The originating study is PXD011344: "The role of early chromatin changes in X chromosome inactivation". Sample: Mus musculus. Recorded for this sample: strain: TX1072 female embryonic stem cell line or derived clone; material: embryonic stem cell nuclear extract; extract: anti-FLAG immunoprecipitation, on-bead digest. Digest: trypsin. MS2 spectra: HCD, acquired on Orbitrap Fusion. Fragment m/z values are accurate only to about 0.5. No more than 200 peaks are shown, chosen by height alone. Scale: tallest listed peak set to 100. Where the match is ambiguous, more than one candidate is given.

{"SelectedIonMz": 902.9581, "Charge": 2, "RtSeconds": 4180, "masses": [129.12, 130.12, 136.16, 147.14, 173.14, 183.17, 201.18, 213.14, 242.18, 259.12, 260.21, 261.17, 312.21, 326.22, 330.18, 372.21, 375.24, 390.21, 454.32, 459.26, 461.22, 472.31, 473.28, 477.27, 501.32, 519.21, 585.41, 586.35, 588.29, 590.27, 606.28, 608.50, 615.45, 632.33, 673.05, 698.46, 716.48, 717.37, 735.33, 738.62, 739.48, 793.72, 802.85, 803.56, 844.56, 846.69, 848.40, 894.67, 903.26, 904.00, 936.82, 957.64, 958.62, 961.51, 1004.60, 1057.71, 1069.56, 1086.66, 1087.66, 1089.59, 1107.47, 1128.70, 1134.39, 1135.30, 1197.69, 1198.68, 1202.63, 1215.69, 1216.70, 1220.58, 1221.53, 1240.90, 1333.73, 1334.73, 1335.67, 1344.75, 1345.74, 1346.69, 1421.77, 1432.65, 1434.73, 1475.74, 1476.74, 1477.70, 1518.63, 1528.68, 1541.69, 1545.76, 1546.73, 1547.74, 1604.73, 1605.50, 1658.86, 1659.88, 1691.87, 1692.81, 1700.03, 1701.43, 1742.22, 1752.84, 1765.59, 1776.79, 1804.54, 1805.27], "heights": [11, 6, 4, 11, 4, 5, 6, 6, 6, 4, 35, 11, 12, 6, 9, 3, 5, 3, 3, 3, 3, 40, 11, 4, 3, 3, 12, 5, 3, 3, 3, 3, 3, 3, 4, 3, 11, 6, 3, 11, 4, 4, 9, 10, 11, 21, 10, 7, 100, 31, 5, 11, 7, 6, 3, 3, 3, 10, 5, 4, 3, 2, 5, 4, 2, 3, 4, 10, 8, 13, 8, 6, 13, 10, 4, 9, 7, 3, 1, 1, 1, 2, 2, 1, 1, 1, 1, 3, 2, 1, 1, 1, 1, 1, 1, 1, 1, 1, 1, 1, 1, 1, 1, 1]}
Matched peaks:
147.14 → y1 +K
260.21 → y2 +L
375.24 → y3 +D
472.31 → y4 +P
585.41 → y5 +L
716.48 → y6 +M
844.56 → y7 +K
957.64 → y8 +L
1086.66 → y9 +E
1215.69 → y10 +E
608.50 → y10^2+
1344.75 → y11 +E
673.05 → y11^2+
1475.74 → y12 +M
738.62 → y12^2+
802.85 → y13^2+ +E
1691.87 → y14 +S
846.69 → y14^2+
201.18 → b2 +IS
330.18 → b3 +E
461.22 → b4 +M
590.27 → b5 +E
848.40 → b7 +EE
961.51 → b8 +L
1089.59 → b9 +K
1220.58 → b10 +M
1333.73 → b11 +L
1545.76 → b13 +PD
1658.86 → b14 +L
129.12 → y1-18
242.18 → y2-18
454.32 → y4-18
698.46 → y6-18
1069.56 → y9-17
1197.69 → y10-18
1198.68 → y10-17
183.17 → b2-18
312.21 → b3-18
1202.63 → b10-18
173.14 → a2
473.28 → y4 13C
586.35 → y5 13C
717.37 → y6 13C
958.62 → y8 13C
1087.66 → y9 13C
1216.70 → y10 13C
1221.53 → b10 13C
1334.73 → b11 13C
1345.74 → y11 13C
1476.74 → y12 13C
1546.73 → b13 13C
1659.88 → b14 13C
1692.81 → y14 13C
Best hit: ISEMEEELKMLPDLK
Confidence: 99%
Monoisotopic mass: 1803.8998 Da
Cleavages seen: 14 of 14
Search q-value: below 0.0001
Species: Mus musculus
Measured neutral mass: 1803.902 Da
Order not fixed by the main ion series: none